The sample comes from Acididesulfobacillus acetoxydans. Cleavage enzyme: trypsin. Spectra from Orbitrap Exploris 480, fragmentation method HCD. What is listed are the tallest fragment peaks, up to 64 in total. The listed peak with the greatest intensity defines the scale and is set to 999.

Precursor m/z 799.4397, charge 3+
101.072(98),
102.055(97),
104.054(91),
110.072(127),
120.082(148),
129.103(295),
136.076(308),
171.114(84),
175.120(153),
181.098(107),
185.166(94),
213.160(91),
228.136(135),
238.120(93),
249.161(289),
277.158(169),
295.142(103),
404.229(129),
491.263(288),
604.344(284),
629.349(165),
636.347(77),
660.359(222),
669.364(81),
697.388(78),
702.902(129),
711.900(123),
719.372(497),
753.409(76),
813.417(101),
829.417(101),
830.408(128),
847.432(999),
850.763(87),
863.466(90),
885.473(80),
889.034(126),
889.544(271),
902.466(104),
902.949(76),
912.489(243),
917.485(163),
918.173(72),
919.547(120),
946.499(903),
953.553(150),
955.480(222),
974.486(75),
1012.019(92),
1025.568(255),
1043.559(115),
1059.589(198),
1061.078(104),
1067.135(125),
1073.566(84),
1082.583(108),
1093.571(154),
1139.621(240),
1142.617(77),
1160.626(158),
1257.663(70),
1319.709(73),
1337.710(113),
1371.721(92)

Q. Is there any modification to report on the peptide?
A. No.

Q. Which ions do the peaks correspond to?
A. y1 +R 175.120, y4 +GAT 404.229, y5 +S 491.263, y6 +I 604.344, y7 +D 719.372, y8 +Q 847.432, y9 +V 946.499, y10 +L 1059.589, y11 +T 1160.626, y12^2 +P 629.349, y14 +GG 1371.721, b2 +IY 277.158, b7 813.417, b8 +V 912.489, b9 +L 1025.568, b10 +G 1082.583, b11 +G 1139.621, b13 +PT 1337.710, b13^2 669.364, b21^2 1061.078, y8-H2O 829.417, y8-NH3 830.408, y11-H2O 1142.617, b13-H2O 1319.709, b13-H2O^2 660.359, a2 249.161, internal-LG 171.114, internal-VL-CO 185.166, internal-VL 213.160, internal-VQ 228.136, imm. Q 101.072, imm. Y 136.076

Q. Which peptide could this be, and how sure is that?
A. IYGSKTYVLGGPTLVQDISGATR
Confidence: 99%

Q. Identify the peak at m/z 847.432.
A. The signal at m/z 847.432 corresponds to y8, namely the last 8 residues (QDISGATR), charge 1+.

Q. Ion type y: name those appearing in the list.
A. y1, y4, y5, y6, y7, y8, y9, y10, y11, y12 and y14.

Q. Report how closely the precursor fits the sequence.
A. Taking 799.4322 as the calculated m/z, the error equals +9.4 ppm.

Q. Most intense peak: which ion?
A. For m/z 847.432, the assignment is y8: the last 8 residues (QDISGATR), charge 1+.